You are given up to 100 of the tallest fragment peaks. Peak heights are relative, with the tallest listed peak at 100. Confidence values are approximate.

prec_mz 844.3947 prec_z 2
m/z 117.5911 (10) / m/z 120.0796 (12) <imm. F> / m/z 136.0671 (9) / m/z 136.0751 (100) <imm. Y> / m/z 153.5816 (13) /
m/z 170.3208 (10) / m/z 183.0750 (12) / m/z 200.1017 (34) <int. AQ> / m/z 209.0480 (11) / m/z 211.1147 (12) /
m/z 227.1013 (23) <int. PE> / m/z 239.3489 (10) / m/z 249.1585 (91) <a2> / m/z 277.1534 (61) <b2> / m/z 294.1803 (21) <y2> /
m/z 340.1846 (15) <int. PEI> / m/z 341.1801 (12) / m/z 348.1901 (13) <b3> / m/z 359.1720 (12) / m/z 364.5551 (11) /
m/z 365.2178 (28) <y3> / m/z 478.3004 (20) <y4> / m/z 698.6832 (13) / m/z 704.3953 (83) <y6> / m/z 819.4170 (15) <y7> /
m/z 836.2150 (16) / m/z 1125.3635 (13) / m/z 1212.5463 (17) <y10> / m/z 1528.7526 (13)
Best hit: YLAQYDDDPEIAFK
Est. probability: 0.99
Runners-up: nothing close
PTMs: none | Elemental formula: C78H110N16O26 | Monoisotopic mass: 1686.7777 Da | Error: -1.7 ppm | Share of listed intensity explained: 75% | Cleavages seen: 8 of 13 | Taxon: Nitrospira moscoviensis | Measured neutral mass: 1686.775 Da

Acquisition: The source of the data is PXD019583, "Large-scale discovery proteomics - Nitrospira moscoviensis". The biological source of the sample is Nitrospira moscoviensis. Deep discovery proteomics of the nitrite-oxidizing bacterium Nitrospira moscoviensis grown on nitrite in a membrane bioreactor, to confirm expression of a genome-scale metabolic model. A soluble/whole-cell protein digest was split into 8 high pH reversed-phase fractions, and a membrane protein fraction was digested with five protease schemes; each was injected in duplicate. Sample conditions: run type: fraction series; strain: M-1; genome: NZ_CP011801.1; material: cells; medium: NOB mineral salts medium with nitrite; setting: membrane bioreactor, steady state; extract: soluble protein fraction, high pH reversed-phase fractionated; fraction: high pH fraction 3. Protease: trypsin. Source instrument: Q Exactive.